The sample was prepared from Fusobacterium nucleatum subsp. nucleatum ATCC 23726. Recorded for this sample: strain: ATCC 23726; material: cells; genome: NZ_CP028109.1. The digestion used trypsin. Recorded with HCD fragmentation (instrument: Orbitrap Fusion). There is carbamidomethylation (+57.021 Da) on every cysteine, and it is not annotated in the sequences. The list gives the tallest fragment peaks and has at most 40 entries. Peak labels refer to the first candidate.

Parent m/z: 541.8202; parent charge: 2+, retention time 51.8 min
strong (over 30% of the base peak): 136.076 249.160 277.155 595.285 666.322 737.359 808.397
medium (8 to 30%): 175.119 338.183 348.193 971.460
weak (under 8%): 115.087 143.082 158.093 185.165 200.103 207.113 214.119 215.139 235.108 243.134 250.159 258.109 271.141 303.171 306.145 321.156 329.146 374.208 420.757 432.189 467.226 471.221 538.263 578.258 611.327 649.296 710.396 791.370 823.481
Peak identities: 175.119 is y1 | 250.159 is y4²⁺ | 420.757 is y7²⁺ | 243.134 is b2 | 158.093 is y1-NH3 | 611.327 is y5-NH3 | 710.396 is y6-NH3 | 823.481 is y7-NH3 | 215.139 is a2
Suggested sequence: LEIVERAPR (prob. 90%)
Theoretical neutral mass: 1081.6244 Da | Intensity explained: 9% | Bonds covered: 3 of 8 | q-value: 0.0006 | Precursor neutral mass: 1081.626 Da
Further peaks fit a co-eluting peptide: LYAAAGAEYR (2+, m/z 542.78): 277.155 is b2 | 338.183 is y2 | 348.193 is b3 | 467.226 is y3 | 538.263 is y4 | 595.285 is y5 | 666.322 is y6 | 737.359 is y7 | 808.397 is y8 | 971.460 is y9